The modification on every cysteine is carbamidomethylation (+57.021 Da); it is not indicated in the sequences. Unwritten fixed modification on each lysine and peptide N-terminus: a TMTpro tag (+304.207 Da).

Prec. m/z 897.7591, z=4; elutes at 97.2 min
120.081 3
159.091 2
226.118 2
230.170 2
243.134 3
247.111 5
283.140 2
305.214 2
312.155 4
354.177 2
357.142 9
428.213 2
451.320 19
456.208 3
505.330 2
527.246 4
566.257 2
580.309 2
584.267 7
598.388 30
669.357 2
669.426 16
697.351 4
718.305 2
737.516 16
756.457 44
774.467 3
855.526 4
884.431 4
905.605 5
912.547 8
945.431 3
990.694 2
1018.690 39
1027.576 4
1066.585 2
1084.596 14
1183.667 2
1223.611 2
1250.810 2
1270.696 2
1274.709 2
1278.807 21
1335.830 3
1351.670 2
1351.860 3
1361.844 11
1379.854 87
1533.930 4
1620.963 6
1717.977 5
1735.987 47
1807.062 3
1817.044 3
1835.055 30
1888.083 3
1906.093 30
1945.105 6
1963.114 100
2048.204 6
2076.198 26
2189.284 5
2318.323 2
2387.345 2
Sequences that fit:
#1 KPALPYTPGSDVAGIIESVGDGVSAFK: near certain
Modified residues: only the fixed ones
Chemical formula: C145[13C]21H266N32[15N]6O48
Share of listed intensity explained: 91%
Bond coverage: 23 of 26
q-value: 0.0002
Precursor neutral mass: 3587.007 Da
Explained peaks:
120.081  imm(F)
243.134  internal IE
305.214  tag ion
357.142  internal PGSD
451.320  y1
456.208  internal PGSDV
527.246  internal PGSDVA
598.388  y2
669.426  y3
737.516  b1
756.457  y4
855.526  y5
905.605  b3
912.547  y6
990.694  a4
1018.690  b4
1027.576  y7
1066.585  y8-H2O
1084.596  y8
1183.667  y9
1250.810  a6
1270.696  y10
1278.807  b6
1351.860  a7
1361.844  b7-H2O
1379.854  b7
1533.930  b9
1620.963  b10
1717.977  b11-H2O
1735.987  b11
1807.062  a12
1817.044  b12-H2O
1835.055  b12
1888.083  b13-H2O
1906.093  b13
1945.105  b14-H2O
1963.114  b14
2048.204  a15
2076.198  b15
2189.284  b16
2318.323  b17
2387.345  b18-H2O

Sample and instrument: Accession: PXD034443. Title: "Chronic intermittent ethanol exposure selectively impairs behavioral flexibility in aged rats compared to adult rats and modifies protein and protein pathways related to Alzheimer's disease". In terms of species, the sample is from Rattus norvegicus. The sample: material: hippocampus; time: aged (70 weeks old at start); tmt mix: ethanol gavage and water gavage rats; fraction: 12. The digesting enzyme was trypsin. Mass spectrometer used: Q Exactive HF.